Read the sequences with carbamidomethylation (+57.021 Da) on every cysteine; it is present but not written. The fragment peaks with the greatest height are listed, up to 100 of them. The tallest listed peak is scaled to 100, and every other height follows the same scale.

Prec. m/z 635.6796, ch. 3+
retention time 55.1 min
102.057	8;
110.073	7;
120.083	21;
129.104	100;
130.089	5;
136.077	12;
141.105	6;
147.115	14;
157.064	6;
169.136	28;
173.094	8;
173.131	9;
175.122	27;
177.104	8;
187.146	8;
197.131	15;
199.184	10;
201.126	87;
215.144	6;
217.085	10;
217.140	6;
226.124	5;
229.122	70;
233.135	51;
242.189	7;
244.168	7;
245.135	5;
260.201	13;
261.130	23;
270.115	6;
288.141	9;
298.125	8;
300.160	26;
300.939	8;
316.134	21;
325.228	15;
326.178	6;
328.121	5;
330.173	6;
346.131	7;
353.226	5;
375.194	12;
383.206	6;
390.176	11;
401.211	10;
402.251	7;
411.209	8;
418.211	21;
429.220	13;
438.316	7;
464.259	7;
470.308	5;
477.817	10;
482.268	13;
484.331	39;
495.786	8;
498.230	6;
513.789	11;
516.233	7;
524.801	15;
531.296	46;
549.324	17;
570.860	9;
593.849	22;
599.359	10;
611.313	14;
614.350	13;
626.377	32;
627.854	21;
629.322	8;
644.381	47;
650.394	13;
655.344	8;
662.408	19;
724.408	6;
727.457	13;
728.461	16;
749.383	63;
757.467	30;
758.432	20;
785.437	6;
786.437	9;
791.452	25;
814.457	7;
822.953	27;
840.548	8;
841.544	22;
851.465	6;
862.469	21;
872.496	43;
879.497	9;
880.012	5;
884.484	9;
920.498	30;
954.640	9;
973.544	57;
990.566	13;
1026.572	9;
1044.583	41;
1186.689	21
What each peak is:
- y1 +R, 175.12
- y5, 749.38
- y5^2, 375.19
- y6 +L, 862.47
- y7 +K, 990.57
- y7^2, 495.79
- y9 +PV, 1186.69
- y9^2, 593.85
- y10^2 +L, 650.39
- y12^2 +SE, 758.43
- y13^2 +E, 822.95
- y14^2 +L, 879.50
- b2 +M(+15.99)L, 261.13
- b3 +E, 390.18
- y7-NH3, 973.54
- b2-CH4SO, 197.13
- b3-CH4SO, 326.18
- b6-CH4SO, 655.34
- b8-CH4SO, 851.47
- a2, 233.14
- precursor-CH4SO^3, 614.35
- internal PVK, 325.23
- internal ESE-H2O, 328.12
- internal LES, 330.17
- internal ESE, 346.13
- internal LPVK, 438.32
- imm. E, 102.06
- imm. Y, 136.08
Rank 1: M(+15.99)LESELPVKLPQWYR 99%
Molecular formula: C88H137N21O24S | Calculated mass: 1903.9866 Da | Matched intensity: 29% | Bond coverage: 9 of 14 | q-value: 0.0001 | Species: Brochothrix thermosphacta | Neutral mass: 1904.017 Da | Order taken from the database: S4-E5, P7-V8, P11-Y14

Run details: Sample conditions: material: bacterial cells; medium: meat simulation medium; time: exponential growth phase. Digestion of the proteins employed trypsin. Fragmentation was carried out by HCD, with Q Exactive HF-X as the instrument.